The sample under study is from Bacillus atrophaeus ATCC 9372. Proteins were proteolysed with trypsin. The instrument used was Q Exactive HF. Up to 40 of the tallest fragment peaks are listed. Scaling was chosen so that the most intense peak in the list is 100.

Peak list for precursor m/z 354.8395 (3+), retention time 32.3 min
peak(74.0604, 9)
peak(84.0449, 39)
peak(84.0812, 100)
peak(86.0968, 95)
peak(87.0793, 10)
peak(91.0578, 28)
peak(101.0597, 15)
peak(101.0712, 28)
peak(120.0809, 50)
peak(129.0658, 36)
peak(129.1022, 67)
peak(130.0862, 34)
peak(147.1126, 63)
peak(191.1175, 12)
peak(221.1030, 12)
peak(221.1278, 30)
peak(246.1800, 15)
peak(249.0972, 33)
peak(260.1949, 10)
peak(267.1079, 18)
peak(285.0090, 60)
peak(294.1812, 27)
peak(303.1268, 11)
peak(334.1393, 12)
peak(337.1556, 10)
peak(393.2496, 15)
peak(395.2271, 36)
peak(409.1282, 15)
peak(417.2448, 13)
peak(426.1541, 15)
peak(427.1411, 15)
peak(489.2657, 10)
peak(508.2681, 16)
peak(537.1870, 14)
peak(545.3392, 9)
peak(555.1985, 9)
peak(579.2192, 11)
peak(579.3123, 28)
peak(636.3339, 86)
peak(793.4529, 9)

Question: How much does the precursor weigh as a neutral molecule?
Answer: (m/z − 1.00728) × 3 = 1061.497 Da.

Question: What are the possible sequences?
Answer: EHC[+57.0215]QLTFK 99%

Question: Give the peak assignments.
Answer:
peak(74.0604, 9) y1^2
peak(84.0449, 39) imm. E-H2O
peak(84.0812, 100) imm. K-NH3
peak(86.0968, 95) imm. L/I
peak(87.0793, 10) ?
peak(91.0578, 28) ?
peak(101.0597, 15) ?
peak(101.0712, 28) imm. Q
peak(120.0809, 50) imm. F
peak(129.0658, 36) ?
peak(129.1022, 67) y1-H2O
peak(130.0862, 34) y1-NH3
peak(147.1126, 63) y1
peak(191.1175, 12) ?
peak(221.1030, 12) ?
peak(221.1278, 30) ?
peak(246.1800, 15) ?
peak(249.0972, 33) b2-H2O
peak(260.1949, 10) ?
peak(267.1079, 18) b2
peak(285.0090, 60) ?
peak(294.1812, 27) y2
peak(303.1268, 11) ?
peak(334.1393, 12) ?
peak(337.1556, 10) ?
peak(393.2496, 15) ?
peak(395.2271, 36) y3
peak(409.1282, 15) b3-H2O
peak(417.2448, 13) ?
peak(426.1541, 15) internal HC[+57.0215]Q
peak(427.1411, 15) b3
peak(489.2657, 10) ?
peak(508.2681, 16) ?
peak(537.1870, 14) b4-H2O
peak(545.3392, 9) ?
peak(555.1985, 9) b4
peak(579.2192, 11) ?
peak(579.3123, 28) ?
peak(636.3339, 86) ?
peak(793.4529, 9) ?